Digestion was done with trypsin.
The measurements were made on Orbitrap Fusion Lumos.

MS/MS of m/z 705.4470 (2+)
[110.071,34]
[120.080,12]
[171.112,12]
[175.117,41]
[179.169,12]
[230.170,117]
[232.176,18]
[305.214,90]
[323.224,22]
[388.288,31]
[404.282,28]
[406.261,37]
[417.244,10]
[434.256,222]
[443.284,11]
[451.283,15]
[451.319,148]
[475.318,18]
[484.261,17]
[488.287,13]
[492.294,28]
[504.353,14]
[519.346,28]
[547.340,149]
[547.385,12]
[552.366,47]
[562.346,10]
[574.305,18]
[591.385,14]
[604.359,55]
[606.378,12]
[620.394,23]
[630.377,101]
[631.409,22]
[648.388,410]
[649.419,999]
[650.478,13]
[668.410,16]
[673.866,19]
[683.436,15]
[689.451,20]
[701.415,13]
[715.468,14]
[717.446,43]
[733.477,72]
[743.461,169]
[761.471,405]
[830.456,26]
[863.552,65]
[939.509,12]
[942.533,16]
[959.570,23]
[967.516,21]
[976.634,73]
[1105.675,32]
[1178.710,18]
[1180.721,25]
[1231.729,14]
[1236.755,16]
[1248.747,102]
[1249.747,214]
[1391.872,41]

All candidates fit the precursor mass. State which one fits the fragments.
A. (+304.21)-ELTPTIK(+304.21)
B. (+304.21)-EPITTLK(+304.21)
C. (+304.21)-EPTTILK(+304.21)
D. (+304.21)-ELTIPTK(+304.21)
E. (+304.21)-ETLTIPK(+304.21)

D. b and y ions with a match: 7 for A, 4 for B, 4 for C, 10 for D and 5 for E.

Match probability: 99%
Peak assignments: 305.214 is cleaved tag | 406.261 is a1 | 434.256 is b1 | 451.319 is y1 | 519.346 is a2 | 547.340 is b2 | 552.366 is y2 | 620.394 is a3 | 630.377 is b3-18 | 631.409 is y3-18 | 648.388 is b3 | 649.419 is y3 | 733.477 is a4 | 743.461 is b4-18 | 761.471 is b4 | 863.552 is y5 | 959.570 is b6 | 976.634 is y6